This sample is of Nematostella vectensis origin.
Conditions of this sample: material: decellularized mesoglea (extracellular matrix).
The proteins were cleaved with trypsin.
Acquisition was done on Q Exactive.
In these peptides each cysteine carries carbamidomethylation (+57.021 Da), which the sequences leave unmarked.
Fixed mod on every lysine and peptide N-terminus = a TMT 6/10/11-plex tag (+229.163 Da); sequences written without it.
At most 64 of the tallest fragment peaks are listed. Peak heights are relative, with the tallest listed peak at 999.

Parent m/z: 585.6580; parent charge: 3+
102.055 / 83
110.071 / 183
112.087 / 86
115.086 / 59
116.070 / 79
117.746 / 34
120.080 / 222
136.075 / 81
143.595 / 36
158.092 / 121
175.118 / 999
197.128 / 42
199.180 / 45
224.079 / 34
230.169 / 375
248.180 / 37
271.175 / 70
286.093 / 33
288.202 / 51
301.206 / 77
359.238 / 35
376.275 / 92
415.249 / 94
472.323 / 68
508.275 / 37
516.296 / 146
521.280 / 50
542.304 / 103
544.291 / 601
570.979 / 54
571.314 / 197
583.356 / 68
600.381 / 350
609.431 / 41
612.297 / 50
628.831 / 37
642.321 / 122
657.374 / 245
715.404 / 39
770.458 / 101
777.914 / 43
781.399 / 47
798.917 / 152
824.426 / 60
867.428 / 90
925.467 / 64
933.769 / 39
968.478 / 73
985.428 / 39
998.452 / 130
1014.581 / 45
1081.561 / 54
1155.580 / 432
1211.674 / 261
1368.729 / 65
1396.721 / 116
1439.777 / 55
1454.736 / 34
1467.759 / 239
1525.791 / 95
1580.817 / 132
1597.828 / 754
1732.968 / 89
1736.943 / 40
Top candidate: AGGEILTFDQLALR + a sodium ion in place of a proton (+21.982 Da) (site open)
Chance of being right: 90%
Source protein: Large ribosomal subunit protein uL15/eL18 domain-containing protein (NEMVEDRAFT_v1g236404, A7RJH9) | Protein's organism: Nematostella vectensis | Observed mass: 1753.952 Da
Labelled peaks: 175.118: y_1, 288.202: y_2, 359.238: y_3, 472.323: y_4, 600.381: y_5, 1211.674: y_10, 301.206: b_1, 415.249: b_3, 544.291: b_4, 657.374: b_5, 770.458: b_6, 1155.580: b_9, 1396.721: b_11, 1467.759: b_12, 158.092: y_1-NH3, 271.175: y_2-NH3, 583.356: y_5-NH3, 867.428: y_7-NH3, 968.478: y_8-NH3, 1081.561: y_9-NH3, 516.296: a_4, 1368.729: a_11, 102.055: Imm-E, 112.087: Imm-R-NH3, 120.080: Imm-F, 230.169: intact tag